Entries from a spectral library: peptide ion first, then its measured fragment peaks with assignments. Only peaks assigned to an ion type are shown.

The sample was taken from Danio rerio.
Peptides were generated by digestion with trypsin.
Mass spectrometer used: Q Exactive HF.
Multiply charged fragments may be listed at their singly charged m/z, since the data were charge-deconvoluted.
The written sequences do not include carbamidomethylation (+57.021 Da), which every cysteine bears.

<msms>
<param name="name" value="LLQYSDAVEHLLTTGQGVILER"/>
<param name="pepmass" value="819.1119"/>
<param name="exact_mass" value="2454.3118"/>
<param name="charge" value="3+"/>
<m_z>2101.095 1073.598 199.181 2211.139 1186.679 1938.041 871.499 972.556 686.422 227.176 1436.815 355.236 2229.119 530.332 175.120 1565.863 1299.775 1139.539 417.245 264.135 242.149 868.479 292.131 629.407 814.478 215.139</m_z>
<int>1.00 0.81 0.69 0.63 0.61 0.55 0.43 0.40 0.34 0.33 0.28 0.28 0.27 0.21 0.19 0.19 0.15 0.13 0.12 0.11 0.10 0.08 0.05 0.05 0.05 0.05</int>
<annotation>"y19" "y10" "a2" "y20-H2O" "y11" "y18" "y8" "y9" "y6" "b2" "y13" "b3" "y20" "y4" "y1" "y14" "y12" "b10-NH3" "y3" "internal QY-CO" "internal LQ" "y16^2" "internal QY" "y5" "y7" "internal LT"</annotation>
</msms>
Estimated probability: 0.99

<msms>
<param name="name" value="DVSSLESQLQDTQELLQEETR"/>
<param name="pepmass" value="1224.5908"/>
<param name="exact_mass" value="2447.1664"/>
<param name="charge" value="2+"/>
<m_z>1361.660 1602.798 662.312 1489.721 1246.625 775.395 1017.521 534.251 1817.881 276.168 888.485 1145.567 631.295 175.120 959.468 484.241 405.211 1730.848 1472.681 846.387 371.155 215.104 828.388 1946.901 417.198 389.166 187.107 645.290 1471.711 613.280 1542.697 1087.514 201.123 502.247</m_z>
<int>1.00 0.74 0.63 0.62 0.54 0.50 0.41 0.37 0.36 0.35 0.33 0.26 0.22 0.22 0.19 0.19 0.18 0.17 0.17 0.16 0.16 0.15 0.12 0.12 0.09 0.08 0.08 0.08 0.07 0.06 0.06 0.06 0.05 0.05</int>
<annotation>"y11" "y13" "y5" "y12" "y10" "y6" "y8" "y4" "y15" "y2" "y7" "y9" "b6" "y1" "b9" "b5-H2O" "y3" "y14" "y12-NH3" "b8" "b4-H2O" "b2" "b8-H2O" "y16" "internal SSLE" "b4" "a2" "y5-NH3" "y12-H2O" "b6-H2O" "b14-H2O" "b10" "internal SL" "b5"</annotation>
</msms>
Estimated probability: 0.99

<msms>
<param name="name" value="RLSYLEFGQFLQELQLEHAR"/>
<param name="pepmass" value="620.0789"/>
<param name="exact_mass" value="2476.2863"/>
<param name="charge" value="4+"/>
<m_z>762.416 1236.662 520.288 633.373 995.527 866.480 753.395 1123.581 186.087 333.155 625.338 909.478 1105.563 734.414 784.907 512.254 692.376 201.124 242.150 175.119 233.165 383.213 173.128 562.290 966.507 1094.562 243.133 371.193 492.294 605.377 1106.550 261.159</m_z>
<int>1.00 0.50 0.37 0.36 0.31 0.31 0.26 0.18 0.18 0.17 0.17 0.16 0.16 0.15 0.14 0.12 0.11 0.11 0.11 0.11 0.10 0.10 0.08 0.07 0.07 0.07 0.07 0.07 0.05 0.04 0.04 0.04</int>
<annotation>"b6" "y10" "b4" "b5" "y8" "y7" "y6" "y9" "internal GQ" "internal FGQ" "y5" "b7" "y9-H2O" "a6" "y13^2" "y4" "y11^2" "internal LS" "internal LQ" "y1" "internal FL-CO" "y3" "internal LS-CO" "y9^2" "b8" "b9" "internal LE" "internal LQE" "a4" "a5" "y9-NH3" "internal FL"</annotation>
</msms>
Estimated probability: 0.99

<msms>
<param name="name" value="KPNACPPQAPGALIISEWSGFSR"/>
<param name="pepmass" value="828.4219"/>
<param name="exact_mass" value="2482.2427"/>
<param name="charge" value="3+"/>
<m_z>1068.512 955.429 964.468 739.353 1181.596 1189.578 868.394 571.266 1302.660 893.428 226.119 1519.798 339.203 553.274 466.241 452.287 394.210 1294.684 1415.746 1118.544 323.172 1171.567 199.181 175.119 1285.638 262.151 1274.672 443.170 297.157 668.325 201.124 1422.731 283.141 227.175 409.221 212.103 947.451 411.234 937.423 642.831 198.124 565.374 173.129</m_z>
<int>1.00 0.88 0.65 0.53 0.49 0.41 0.27 0.27 0.25 0.24 0.22 0.20 0.17 0.15 0.14 0.11 0.10 0.09 0.09 0.09 0.08 0.06 0.06 0.06 0.06 0.05 0.05 0.04 0.04 0.04 0.03 0.03 0.03 0.03 0.03 0.03 0.03 0.03 0.02 0.02 0.02 0.02 0.02</int>
<annotation>"y9" "y8" "b9" "y6" "y10" "b12" "y7" "b5" "b13" "b8" "internal PQ" "y14" "internal PGAL" "y5" "y4" "internal PGALI" "b4-NH3" "y11" "b14" "b11" "b3-NH3" "b12-H2O" "internal LI-CO" "y1" "b13-NH3" "y2" "a13" "internal PNAC" "internal PQA" "b6" "internal IS" "y13" "internal PNA" "internal LI" "y3" "internal PN" "b9-NH3" "b4" "y8-H2O" "b13-H2O^2" "internal PQ-CO" "internal PGALII" "internal IS-CO"</annotation>
</msms>
Estimated probability: 0.99